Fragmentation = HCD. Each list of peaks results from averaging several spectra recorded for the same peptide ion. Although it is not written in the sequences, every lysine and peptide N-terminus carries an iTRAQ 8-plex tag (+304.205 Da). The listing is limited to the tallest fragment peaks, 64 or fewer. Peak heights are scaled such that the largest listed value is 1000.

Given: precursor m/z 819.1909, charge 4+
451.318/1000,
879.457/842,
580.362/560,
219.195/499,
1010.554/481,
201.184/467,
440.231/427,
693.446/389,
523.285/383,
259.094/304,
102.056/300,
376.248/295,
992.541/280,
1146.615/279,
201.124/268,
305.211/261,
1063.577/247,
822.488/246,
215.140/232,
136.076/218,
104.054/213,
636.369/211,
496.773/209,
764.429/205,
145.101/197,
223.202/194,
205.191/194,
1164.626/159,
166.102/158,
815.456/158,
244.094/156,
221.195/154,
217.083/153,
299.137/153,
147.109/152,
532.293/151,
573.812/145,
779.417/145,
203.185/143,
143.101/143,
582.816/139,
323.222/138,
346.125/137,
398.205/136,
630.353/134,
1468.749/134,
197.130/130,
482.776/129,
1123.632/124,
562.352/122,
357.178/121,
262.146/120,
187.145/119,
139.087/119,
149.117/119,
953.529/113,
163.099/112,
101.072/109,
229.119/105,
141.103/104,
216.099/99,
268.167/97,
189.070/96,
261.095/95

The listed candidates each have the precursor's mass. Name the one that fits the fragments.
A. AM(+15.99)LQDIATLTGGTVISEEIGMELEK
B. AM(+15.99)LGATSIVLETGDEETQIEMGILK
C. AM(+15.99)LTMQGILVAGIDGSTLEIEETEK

The answer is AM(+15.99)LQDIATLTGGTVISEEIGMELEK, option A.

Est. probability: 0.99
Explained peaks:
y1 451.32
y2 580.36
y3 693.45
y4 822.49
y5 953.53
y6 1010.55
y7 1123.63
y10 1468.75
b1 376.25
b2 523.29
b3 636.37
b4 764.43
b5 879.46
b6 992.54
b7 1063.58
b8 1164.63
y2-H2O 562.35
y6-H2O 2+ 496.77
b5-CH4SO 815.46
b8-H2O 1146.62
internal-TL-CO 187.15
internal-GM 189.07
internal-TL-H2O 197.13
internal-TV 201.12
internal-TL 215.14
internal-TGG 216.10
internal-SE 217.08
internal-DI 229.12
internal-QD 244.09
internal-EE 259.09
internal-ME 261.10
internal-SEE 346.13
internal-LQD 357.18
imm. Q 101.07
imm. E 102.06
imm. M 104.05
tag ion 305.21